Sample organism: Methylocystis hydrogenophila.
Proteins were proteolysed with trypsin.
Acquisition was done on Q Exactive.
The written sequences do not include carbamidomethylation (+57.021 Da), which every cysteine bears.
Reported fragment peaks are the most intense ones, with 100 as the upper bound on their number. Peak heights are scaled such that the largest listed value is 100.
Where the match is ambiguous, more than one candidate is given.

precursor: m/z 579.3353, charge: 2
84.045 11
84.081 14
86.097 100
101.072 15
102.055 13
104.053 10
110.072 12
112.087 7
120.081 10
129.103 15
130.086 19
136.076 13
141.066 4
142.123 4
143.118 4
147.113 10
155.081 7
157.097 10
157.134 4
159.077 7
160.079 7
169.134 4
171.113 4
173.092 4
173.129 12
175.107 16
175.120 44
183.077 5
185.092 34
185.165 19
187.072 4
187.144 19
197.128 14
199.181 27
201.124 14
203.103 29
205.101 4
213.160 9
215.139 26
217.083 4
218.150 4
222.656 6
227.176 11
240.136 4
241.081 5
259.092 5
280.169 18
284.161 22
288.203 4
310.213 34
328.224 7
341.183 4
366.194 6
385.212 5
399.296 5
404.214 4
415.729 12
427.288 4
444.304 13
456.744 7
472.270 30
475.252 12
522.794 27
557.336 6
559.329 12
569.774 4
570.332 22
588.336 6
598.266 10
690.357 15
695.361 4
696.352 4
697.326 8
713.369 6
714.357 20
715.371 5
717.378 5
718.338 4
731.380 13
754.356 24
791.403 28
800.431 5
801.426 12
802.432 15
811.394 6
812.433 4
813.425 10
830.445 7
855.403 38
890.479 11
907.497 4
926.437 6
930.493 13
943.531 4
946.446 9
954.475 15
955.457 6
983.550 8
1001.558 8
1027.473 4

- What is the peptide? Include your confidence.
  LTLVGDDLRR
Confidence in the match: 99%

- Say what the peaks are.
  86.097 [imm(L/I)] | 112.087 [imm(R-NH3)] | 175.120 [y(1)+] | 187.144 [a(2)+] | 197.128 [b(2)-H2O+] | 215.139 [b(2)+] | 310.213 [b(3)-H2O+] | 328.224 [b(3)+] | 366.194 [y(6)++] | 399.296 [a(4)+] | 415.729 [y(7)++] | 427.288 [b(4)+] | 444.304 [y(3)+] | 472.270 [y(8)++] | 522.794 [y(9)++] | 559.329 [y(4)+] | 570.332 [precursor-H2O++] | 696.352 [b(7)-H2O+] | 713.369 [y(6)-H2O+] | 714.357 [b(7)+] | 731.380 [y(6)+] | 812.433 [y(7)-H2O+] | 813.425 [y(7)-NH3+] | 830.445 [y(7)+] | 943.531 [y(8)+] | 983.550 [b(9)+]

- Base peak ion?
  At m/z 86.097 the ion is imm(L/I), which denotes the immonium ion of leucine or isoleucine.

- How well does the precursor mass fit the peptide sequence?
  The calculated m/z equals 579.3355; accordingly, the error equals -0.3 ppm.